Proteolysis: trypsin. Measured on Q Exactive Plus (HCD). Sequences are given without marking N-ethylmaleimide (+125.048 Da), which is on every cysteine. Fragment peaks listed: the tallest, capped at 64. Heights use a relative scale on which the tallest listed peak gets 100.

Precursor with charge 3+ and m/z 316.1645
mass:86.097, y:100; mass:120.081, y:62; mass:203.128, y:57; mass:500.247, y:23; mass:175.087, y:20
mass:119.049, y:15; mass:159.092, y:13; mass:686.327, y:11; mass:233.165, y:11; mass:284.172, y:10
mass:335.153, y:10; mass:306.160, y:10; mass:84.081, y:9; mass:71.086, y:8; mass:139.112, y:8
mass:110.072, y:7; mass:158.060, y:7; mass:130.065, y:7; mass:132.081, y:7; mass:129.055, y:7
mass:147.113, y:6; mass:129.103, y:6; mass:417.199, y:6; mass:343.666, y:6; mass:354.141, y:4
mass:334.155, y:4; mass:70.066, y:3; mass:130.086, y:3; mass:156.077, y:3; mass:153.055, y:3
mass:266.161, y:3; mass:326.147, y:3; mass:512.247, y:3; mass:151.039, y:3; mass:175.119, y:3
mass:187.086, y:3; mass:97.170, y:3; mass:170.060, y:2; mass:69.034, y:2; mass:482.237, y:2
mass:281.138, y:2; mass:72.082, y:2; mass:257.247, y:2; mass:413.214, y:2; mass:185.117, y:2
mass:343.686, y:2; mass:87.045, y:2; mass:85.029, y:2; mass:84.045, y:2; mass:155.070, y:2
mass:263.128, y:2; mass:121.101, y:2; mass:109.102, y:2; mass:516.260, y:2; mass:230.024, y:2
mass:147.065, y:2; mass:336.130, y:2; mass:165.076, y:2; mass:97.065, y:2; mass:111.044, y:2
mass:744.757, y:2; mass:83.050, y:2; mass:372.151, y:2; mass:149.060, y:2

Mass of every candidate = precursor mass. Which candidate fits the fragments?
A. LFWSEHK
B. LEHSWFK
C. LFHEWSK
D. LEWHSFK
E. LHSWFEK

Answer: A (LFWSEHK). In terms of matched b and y ions, the counts are 7 for A, 2 for B, 4 for C, 2 for D and 2 for E.

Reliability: 99%
Fragment assignments: 84.045 (immonium E-H2O), 84.081 (immonium K-NH3), 86.097 (immonium L/I), 110.072 (immonium H), 120.081 (immonium F), 129.103 (y1-H2O), 130.086 (y1-NH3), 147.113 (y1), 159.092 (immonium W), 233.165 (a2), 266.161 (y2-H2O), 284.172 (y2), 306.160 (int(FW-CO)), 334.155 (int(FW)), 335.153 (y5-NH3^2+), 336.130 (int(SEH-H2O)), 343.666 (y5^2+), 354.141 (int(SEH)), 413.214 (y3), 417.199 (y6^2+), 482.237 (y4-H2O), 500.247 (y4), 516.260 (b4-H2O), 686.327 (y5)